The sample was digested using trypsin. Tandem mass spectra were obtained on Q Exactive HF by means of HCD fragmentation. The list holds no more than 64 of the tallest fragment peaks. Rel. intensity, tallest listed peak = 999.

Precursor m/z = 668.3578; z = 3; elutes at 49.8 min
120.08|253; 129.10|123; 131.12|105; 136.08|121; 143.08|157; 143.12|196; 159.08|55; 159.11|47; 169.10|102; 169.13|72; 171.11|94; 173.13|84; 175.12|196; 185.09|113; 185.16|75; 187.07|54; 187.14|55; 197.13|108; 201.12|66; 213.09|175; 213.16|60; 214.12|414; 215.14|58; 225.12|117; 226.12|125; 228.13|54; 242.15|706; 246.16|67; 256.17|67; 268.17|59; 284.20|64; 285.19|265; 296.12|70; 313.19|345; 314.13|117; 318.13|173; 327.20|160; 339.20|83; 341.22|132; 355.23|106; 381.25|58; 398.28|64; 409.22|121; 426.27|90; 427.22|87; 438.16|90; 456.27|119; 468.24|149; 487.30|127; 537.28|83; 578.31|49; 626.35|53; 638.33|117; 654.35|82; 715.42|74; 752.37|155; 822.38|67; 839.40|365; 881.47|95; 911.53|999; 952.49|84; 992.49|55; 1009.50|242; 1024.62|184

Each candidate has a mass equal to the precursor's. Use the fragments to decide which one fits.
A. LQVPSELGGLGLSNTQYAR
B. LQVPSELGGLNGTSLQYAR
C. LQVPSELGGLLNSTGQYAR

Best fit: A

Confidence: very high
Annotated peaks:
- 136.08: immonium Y
- 175.12: y1
- 225.12: b2-NH3
- 228.13: internal LGG
- 242.15: b2
- 246.16: y2
- 284.20: internal LGL
- 296.12: internal PSE-H2O
- 314.13: internal PSE
- 341.22: b3
- 409.22: y3
- 427.22: internal PSEL
- 537.28: y4
- 626.35: a6
- 638.33: y5
- 654.35: b6
- 752.37: y6
- 822.38: y7-NH3
- 839.40: y7
- 881.47: b9
- 952.49: y8
- 992.49: y9-NH3
- 1009.50: y9